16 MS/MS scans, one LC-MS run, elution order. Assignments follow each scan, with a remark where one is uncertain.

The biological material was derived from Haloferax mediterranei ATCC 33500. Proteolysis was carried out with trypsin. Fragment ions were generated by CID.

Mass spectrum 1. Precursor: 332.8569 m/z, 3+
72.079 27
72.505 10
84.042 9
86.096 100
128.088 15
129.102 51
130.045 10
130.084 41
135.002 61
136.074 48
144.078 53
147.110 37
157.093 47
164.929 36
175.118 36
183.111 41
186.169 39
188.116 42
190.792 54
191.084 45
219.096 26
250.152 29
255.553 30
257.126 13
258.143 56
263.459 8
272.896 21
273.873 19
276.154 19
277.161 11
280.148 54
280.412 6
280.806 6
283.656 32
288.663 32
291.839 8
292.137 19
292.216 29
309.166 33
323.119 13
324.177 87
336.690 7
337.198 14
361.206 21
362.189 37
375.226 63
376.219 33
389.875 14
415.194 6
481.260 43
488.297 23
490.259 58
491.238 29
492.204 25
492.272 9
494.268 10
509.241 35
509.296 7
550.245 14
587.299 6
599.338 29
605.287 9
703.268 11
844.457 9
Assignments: {"y1 +K": 147.110, "y2 +E": 276.154, "y3 +V": 375.226, "y3++": 188.116, "b2 +HK[+43.0058]": 309.166, "b4 +AE": 509.241, "b6++ +IV": 361.206, "y1-H2O": 129.102, "y1-NH3": 130.084, "y2-H2O": 258.143, "y5-H2O": 599.338, "b2-NH3": 292.137, "b3-H2O": 362.189, "b4-H2O": 491.238, "immonium V": 72.079, "immonium L/I": 86.096}
Candidate: HK[+43.0058]AEIVEK [0.65]; else [+43.0058]-HKAEIVEK [0.25]
The site of the modification is ambiguous.
From protein: Gluconate dehydratase (gnaD, I3R4V0)

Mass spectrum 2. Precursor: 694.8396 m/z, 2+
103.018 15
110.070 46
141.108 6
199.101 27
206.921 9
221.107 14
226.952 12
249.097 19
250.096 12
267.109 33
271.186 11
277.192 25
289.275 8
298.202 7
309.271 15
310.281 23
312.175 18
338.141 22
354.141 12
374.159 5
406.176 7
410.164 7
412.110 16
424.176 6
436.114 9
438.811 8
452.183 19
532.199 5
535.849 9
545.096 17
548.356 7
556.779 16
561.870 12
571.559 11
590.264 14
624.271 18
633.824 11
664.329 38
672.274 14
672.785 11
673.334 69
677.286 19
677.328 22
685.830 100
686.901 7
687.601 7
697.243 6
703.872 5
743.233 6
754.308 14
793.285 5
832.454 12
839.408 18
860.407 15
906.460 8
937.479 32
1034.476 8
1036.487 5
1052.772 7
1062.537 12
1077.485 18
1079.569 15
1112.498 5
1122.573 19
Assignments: no ion series assigned
Candidate: unassigned

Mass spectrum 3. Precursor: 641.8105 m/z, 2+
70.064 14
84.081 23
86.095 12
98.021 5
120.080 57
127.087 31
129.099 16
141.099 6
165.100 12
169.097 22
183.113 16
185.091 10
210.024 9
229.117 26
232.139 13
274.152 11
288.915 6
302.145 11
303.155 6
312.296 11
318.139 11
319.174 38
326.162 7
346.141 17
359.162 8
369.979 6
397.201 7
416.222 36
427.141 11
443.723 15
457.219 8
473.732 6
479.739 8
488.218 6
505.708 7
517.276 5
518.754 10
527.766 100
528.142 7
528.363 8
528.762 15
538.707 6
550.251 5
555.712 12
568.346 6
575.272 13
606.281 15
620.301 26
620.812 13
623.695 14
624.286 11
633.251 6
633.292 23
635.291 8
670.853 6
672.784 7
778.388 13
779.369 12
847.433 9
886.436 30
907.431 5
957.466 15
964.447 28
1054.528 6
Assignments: {"y2 +GR": 232.139, "y4 +PS": 416.222, "y5 +T": 517.276, "y7 +FN": 778.388, "y8 +E": 907.431, "b2 +FK[+43.0058]": 319.174, "b8": 964.447, "b2-NH3": 302.145, "b4-NH3": 488.218, "b5-NH3": 635.291, "b5-NH3++": 318.139, "b8-H2O++": 473.732, "precursor-NH3++": 633.292, "immonium P": 70.064, "immonium F": 120.080}
Candidate: FK[+43.0058]GEFNTPSGR [0.45]; else [+43.0058]-FKGEFNTPSGR [0.40]
The site of the modification is ambiguous.

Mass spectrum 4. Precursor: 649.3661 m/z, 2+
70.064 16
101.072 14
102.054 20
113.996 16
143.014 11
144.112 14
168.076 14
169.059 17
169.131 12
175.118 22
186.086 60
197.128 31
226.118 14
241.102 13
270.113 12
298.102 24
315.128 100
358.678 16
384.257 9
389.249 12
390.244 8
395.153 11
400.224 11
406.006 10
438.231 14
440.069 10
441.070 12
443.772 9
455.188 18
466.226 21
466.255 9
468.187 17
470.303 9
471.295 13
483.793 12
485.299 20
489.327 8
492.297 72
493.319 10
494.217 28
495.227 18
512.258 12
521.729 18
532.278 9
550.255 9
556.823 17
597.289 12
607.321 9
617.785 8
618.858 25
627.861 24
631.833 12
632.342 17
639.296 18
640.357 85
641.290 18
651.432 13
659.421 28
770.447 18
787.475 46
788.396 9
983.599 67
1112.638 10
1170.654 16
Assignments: {"y1 +R": 175.118, "y3 +TL": 389.249, "y5 +K[+43.0058]V": 659.421, "y7 +GA": 787.475, "y8++ +V": 443.772, "y9 +P": 983.599, "y9++": 492.297, "y10 +E": 1112.638, "y10++": 556.823, "b2 +QG": 186.086, "b3 +E": 315.128, "y4-H2O": 470.303, "y4-NH3": 471.295, "y7-NH3": 770.447, "y9-NH3++": 483.793, "b2-H2O": 168.076, "b2-NH3": 169.059, "b3-NH3": 298.102, "b4-NH3": 395.153, "b5-NH3": 494.217, "b6-H2O": 550.255, "a1": 101.072, "precursor-H2O++": 640.357, "int(PV-CO)": 169.131, "int(PV)": 197.128, "immonium P": 70.064, "immonium E": 102.054}
Candidate: QGEPVGAK[+43.0058]VTLR [0.85]; else something unlisted [0.15]
Calculated mass: 1296.7150 Da
From protein: Large ribosomal subunit protein uL5 (rpl5, P50557)

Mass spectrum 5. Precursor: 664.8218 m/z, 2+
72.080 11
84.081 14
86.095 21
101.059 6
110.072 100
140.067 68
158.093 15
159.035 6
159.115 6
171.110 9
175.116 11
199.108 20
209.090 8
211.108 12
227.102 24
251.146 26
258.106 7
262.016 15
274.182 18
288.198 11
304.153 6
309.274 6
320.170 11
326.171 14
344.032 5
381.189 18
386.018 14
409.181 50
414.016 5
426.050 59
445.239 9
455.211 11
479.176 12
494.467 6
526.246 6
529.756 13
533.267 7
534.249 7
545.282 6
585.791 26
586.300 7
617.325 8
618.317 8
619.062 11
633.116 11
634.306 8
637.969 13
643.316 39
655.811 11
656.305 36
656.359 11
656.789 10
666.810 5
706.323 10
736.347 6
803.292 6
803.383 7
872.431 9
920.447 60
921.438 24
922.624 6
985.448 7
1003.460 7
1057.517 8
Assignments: {"y1 +R": 175.116, "y2 +L": 288.198, "y5 +VDD": 617.325, "y7 +GE": 803.383, "y9 +EA": 1003.460, "b2 +[+26.0157]-EA": 227.102, "b3 +V": 326.171, "b4 +E": 455.211, "b5 +A": 526.246, "y1-NH3": 158.093, "y9-H2O": 985.448, "b2-H2O": 209.090, "a2": 199.108, "precursor-H2O++": 655.811, "precursor-NH3++": 656.305, "int(EAG)": 258.106, "immonium V": 72.080, "immonium L/I": 86.095}
Candidate: [+26.0157]-EAVEAGEVDDLR [0.85]; else something unlisted [0.15]
Calculated mass: 1327.6256 Da
From protein: Large ribosomal subunit protein uL3 (rplC, I3R7Q9)

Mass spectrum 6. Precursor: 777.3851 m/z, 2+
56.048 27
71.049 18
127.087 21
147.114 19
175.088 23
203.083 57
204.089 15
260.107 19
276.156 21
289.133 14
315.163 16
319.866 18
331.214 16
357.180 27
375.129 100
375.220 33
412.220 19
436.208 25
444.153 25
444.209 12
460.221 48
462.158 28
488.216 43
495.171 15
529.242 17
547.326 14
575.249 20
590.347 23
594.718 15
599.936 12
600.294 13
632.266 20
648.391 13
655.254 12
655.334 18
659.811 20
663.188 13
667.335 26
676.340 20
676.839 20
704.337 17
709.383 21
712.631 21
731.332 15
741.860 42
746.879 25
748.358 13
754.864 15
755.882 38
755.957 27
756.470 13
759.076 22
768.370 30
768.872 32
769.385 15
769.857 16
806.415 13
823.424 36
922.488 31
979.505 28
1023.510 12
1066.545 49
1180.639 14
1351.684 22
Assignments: {"y1 +K": 147.114, "y2 +E": 276.156, "y3 +V": 375.220, "y5 +YK[+43.0058]": 709.383, "y6 +N": 823.424, "y7 +V": 922.488, "y8 +G": 979.505, "y9 +S": 1066.545, "y12 +GDL": 1351.684, "y12++": 676.340, "y13++ +M": 741.860, "b2 +AM": 203.083, "b3 +G": 260.107, "b4 +D": 375.129, "b5 +L": 488.216, "b6 +S": 575.249, "b7 +G": 632.266, "b8 +V": 731.332, "b13++": 704.337, "y6-NH3": 806.415, "y12-H2O++": 667.335, "a2": 175.088, "a5": 460.221, "precursor-H2O++": 768.370, "precursor-NH3++": 768.872, "b2 13C": 204.089, "y12++ 13C": 676.839}
Candidate: AMGDLSGVNYK[+43.0058]VEK [0.85]; else something unlisted [0.15]
Calculated mass: 1552.7555 Da
From protein: Small ribosomal subunit protein uS12 (rps12, I3R1G7)

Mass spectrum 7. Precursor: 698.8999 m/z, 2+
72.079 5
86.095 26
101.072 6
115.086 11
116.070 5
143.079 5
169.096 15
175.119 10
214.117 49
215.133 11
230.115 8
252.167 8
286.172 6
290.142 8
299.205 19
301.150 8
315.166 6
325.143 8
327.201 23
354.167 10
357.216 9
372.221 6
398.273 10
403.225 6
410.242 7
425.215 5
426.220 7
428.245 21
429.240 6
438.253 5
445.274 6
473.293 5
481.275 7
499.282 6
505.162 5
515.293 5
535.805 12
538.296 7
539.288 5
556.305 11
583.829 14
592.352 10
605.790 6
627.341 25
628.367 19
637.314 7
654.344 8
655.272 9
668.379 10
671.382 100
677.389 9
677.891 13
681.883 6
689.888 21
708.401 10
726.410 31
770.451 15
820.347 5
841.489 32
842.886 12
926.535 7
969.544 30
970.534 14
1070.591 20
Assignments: {"y1 +R": 175.119, "y2 +D": 290.142, "y3 +I": 403.225, "y5 +PK[+43.0058]": 671.382, "y6 +V": 770.451, "y7 +A": 841.489, "y8 +Q": 969.544, "y9 +T": 1070.591, "y9++": 535.805, "y10++ +L": 592.352, "b2 +AA": 143.079, "b3 +A": 214.117, "b4 +L": 327.201, "b5 +T": 428.245, "b6 +Q": 556.305, "b7 +A": 627.341, "b8 +V": 726.410, "y5-NH3": 654.344, "y10-NH3++": 583.829, "b5-H2O": 410.242, "b6-H2O": 538.296, "b6-NH3": 539.288, "b8-H2O": 708.401, "a2": 115.086, "a4": 299.205, "precursor-H2O++": 689.888, "int(TQ)": 230.115, "int(ALT)": 286.172, "int(TQA)": 301.150, "immonium V": 72.079, "immonium L/I": 86.095}
Candidate: AAALTQAVPK[+43.0058]IDR [0.90]
Calculated mass: 1395.7834 Da
From protein: CBS domain-containing protein (cbs, I3R769)

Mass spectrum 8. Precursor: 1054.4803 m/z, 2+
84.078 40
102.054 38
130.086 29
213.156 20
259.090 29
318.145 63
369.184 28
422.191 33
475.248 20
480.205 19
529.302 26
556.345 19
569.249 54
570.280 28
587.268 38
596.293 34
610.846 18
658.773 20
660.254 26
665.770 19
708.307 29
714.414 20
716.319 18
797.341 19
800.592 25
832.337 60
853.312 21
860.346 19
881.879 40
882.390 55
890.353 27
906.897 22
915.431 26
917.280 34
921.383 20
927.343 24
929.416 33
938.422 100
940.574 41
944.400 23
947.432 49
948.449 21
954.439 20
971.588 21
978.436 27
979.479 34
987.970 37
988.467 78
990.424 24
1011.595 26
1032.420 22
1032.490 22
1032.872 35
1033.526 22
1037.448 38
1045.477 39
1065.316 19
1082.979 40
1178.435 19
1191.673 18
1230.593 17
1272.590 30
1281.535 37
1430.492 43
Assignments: {"y5": 596.293, "y17++": 954.439, "b5": 587.268, "b6 +E": 716.319, "b12++": 658.773, "b15++ +PVE[+21.9819]": 832.337, "b16++ +V": 881.879, "b17++ +I": 938.422, "b18++ +V": 987.970, "b5-H2O": 569.249, "b17-H2O++": 929.416, "precursor-H2O++": 1045.477, "immonium E": 102.054, "b18++ 13C": 988.467}
Candidate: AEEKEEVEADEGPVEVIVD + a sodium ion in place of a proton (+21.982 Da) (site open) [0.90]
From protein: DUF5808 domain-containing protein (HFX_1985, I3R618)

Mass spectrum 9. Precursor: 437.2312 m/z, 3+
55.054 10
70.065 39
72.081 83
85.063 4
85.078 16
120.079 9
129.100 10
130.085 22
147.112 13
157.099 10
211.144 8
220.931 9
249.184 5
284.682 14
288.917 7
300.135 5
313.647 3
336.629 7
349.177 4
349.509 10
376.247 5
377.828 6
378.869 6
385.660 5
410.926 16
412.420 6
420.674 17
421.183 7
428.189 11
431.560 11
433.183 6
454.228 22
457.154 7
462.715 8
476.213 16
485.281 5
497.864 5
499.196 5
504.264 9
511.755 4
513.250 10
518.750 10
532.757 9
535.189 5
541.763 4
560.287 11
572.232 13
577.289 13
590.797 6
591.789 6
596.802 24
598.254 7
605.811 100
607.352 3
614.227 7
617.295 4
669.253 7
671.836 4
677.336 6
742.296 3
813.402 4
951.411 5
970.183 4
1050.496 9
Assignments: no ion series assigned
Candidate: unassigned

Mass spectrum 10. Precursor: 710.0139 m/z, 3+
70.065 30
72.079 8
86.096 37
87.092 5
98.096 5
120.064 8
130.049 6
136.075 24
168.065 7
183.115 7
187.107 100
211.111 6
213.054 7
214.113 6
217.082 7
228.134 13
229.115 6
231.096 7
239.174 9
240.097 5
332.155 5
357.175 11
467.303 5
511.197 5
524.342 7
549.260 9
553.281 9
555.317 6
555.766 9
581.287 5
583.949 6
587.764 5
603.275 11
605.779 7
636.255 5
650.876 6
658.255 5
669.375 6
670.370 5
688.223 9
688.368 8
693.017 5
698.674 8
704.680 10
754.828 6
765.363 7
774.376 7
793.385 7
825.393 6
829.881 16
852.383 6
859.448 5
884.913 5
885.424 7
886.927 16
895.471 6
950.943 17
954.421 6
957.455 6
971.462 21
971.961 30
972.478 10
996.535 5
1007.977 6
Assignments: no ion series assigned
Candidate: no reliable match

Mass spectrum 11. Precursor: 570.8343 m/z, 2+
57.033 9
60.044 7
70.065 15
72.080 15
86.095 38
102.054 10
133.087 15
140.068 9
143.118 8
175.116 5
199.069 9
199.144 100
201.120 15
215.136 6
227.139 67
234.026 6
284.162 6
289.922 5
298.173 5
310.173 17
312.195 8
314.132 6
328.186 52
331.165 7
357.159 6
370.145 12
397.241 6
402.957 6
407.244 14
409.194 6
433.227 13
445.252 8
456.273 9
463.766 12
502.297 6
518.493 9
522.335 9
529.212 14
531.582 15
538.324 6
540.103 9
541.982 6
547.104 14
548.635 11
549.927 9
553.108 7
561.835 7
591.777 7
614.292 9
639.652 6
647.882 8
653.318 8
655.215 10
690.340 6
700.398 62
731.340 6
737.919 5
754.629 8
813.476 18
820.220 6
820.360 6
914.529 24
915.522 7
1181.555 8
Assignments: {"y1 +R": 175.116, "y4 +DVL": 502.297, "y6 +PT": 700.398, "y7 +L": 813.476, "y7++": 407.244, "y8 +T": 914.529, "b2 +[+26.0157]-SL": 227.139, "b3 +T": 328.186, "b5 +LP": 538.324, "b3-H2O": 310.173, "a2": 199.144, "int(LT)": 215.136, "int(PTD)": 314.132, "immonium S": 60.044, "immonium P": 70.065, "immonium V": 72.080, "immonium L/I": 86.095}
Candidate: [+26.0157]-SLTLPTDVLR [0.75]; else something unlisted [0.25]

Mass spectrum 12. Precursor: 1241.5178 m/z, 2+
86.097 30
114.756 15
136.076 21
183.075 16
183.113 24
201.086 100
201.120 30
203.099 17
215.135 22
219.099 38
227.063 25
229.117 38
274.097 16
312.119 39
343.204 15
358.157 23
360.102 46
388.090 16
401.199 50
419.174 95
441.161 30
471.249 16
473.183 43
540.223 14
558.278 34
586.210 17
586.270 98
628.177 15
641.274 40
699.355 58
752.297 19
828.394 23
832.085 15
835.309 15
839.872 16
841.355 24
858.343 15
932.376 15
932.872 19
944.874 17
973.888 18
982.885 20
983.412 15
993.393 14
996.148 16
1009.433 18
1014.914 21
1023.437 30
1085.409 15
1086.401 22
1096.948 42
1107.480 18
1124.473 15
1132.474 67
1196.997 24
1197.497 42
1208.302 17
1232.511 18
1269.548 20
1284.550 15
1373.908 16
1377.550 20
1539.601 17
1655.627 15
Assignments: {"y3 +AE[+21.9819]A": 312.119, "y4 +E": 441.161, "y5 +V": 540.223, "y6 +T": 641.274, "y8 +AE": 841.355, "y10 +ED": 1085.409, "y13 +YYQ": 1539.601, "b2 +ID": 229.117, "b3 +E": 358.157, "b4 +D": 473.183, "b5 +L": 586.270, "b6 +I": 699.355, "b7 +E": 828.394, "b10 +DYY": 1269.548, "y7-H2O": 752.297, "a2": 201.120, "a5": 558.278, "precursor-H2O++": 1232.511, "int(DED)": 360.102, "int(AETV)": 401.199, "immonium L/I": 86.097, "immonium Y": 136.076}
Candidate: IDEDLIEDYYQEDAETVEAEA plus a sodium ion in place of a proton (+21.982 Da), site not determined [0.90]
From protein: A-type ATP synthase subunit B (atpB, I3R1D2)

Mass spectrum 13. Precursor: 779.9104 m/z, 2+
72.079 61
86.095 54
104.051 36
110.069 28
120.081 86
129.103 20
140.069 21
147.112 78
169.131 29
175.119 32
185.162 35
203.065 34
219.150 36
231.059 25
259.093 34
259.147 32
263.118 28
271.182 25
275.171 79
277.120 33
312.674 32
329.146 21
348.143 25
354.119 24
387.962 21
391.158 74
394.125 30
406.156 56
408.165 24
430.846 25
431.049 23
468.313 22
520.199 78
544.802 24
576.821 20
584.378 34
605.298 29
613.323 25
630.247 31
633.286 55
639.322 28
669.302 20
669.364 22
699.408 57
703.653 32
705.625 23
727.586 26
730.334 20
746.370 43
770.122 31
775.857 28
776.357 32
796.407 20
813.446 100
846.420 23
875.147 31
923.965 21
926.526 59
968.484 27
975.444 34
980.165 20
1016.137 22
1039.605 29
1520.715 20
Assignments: {"y1 +K": 147.112, "y2 +Q": 275.171, "y5 +PVI": 584.378, "y6 +D": 699.408, "y7 +N": 813.446, "y8 +L": 926.526, "y9 +L": 1039.605, "b3 +[+43.0058]-AFE": 391.158, "b4 +E": 520.199, "b5 +L": 633.286, "b6 +L": 746.370, "b8 +ND": 975.444, "y1-H2O": 129.103, "y7-NH3": 796.407, "int(EE)": 259.093, "immonium V": 72.079, "immonium L/I": 86.095, "immonium F": 120.081}
Candidate: [+43.0058]-AFEELLNDPVIQK [0.90]
Calculated mass: 1557.8039 Da
From protein: Transcription factor E (tfeA, I3R3U0)

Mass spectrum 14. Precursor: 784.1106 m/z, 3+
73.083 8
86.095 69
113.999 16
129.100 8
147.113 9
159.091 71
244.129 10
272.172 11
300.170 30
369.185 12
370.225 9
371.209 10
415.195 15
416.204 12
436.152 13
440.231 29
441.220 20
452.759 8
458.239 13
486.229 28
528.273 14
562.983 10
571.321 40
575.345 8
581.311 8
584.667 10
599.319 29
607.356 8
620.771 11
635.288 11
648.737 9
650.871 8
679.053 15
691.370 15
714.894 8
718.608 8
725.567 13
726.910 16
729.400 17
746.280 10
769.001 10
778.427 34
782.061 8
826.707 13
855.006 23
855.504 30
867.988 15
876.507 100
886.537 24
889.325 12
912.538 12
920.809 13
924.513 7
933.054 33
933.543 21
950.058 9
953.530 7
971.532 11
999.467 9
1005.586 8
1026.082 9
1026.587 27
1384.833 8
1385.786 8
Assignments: {"y1 +K": 147.113, "y8": 886.537, "y16++": 876.507, "y17++ +L": 933.054, "y18++ +W": 1026.082, "b4": 486.229, "b5 +L": 599.319, "y1-H2O": 129.100, "y16-NH3++": 867.988, "b5-H2O": 581.311, "b18-H2O++": 971.532, "a4": 458.239, "a5": 571.321, "precursor-NH3+++": 778.427, "int(DLW)": 415.195, "immonium L/I": 86.095, "immonium W": 159.091}
Candidate: ADLWLPVKPGK[+43.0058]DTPLTLAMIK [0.30]; else something unlisted [0.70]

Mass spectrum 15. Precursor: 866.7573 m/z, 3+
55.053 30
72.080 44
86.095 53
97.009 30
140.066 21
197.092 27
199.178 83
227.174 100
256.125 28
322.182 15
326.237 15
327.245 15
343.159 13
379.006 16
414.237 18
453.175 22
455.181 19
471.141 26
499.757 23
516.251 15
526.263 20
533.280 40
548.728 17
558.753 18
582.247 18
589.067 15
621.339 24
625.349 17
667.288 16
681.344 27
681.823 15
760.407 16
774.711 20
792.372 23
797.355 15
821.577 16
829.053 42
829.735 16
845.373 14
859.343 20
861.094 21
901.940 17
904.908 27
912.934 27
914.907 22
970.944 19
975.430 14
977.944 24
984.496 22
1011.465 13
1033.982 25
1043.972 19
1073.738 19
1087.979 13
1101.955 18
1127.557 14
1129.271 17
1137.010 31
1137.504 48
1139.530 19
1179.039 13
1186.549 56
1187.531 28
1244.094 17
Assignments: {"y2 +FR": 322.182, "y4 +PN": 533.280, "y6 +NL": 760.407, "y8++ +TH": 499.757, "y9 +E": 1127.557, "y11++ +AY": 681.344, "y15++": 901.940, "y17++ +FD[+21.9819]": 1043.972, "y19++ +DA": 1137.010, "y20++ +V": 1186.549, "b2 +II": 227.174, "b3 +V": 326.237, "y4-NH3": 516.251, "a2": 199.178, "precursor-NH3+++": 861.094, "immonium V": 72.080, "immonium L/I": 86.095, "y19++ 13C": 1137.504}
Candidate: IIVDAFDNLVDAYETHNLPNFR and a sodium ion in place of a proton (+21.982 Da), position not fixed by the fragments [0.40]; else something unlisted [0.60]

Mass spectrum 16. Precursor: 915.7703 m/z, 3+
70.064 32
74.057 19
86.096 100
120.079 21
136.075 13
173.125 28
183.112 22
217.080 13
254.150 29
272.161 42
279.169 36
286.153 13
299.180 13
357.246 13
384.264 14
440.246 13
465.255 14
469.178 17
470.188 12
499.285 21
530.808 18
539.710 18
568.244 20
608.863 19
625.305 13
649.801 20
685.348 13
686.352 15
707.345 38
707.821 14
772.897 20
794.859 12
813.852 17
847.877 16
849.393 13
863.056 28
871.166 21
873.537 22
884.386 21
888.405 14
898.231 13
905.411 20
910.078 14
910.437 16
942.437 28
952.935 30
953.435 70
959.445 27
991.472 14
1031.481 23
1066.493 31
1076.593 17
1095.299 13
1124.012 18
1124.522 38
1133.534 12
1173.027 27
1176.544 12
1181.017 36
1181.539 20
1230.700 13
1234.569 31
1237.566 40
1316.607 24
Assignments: no ion series assigned
Candidate: unidentified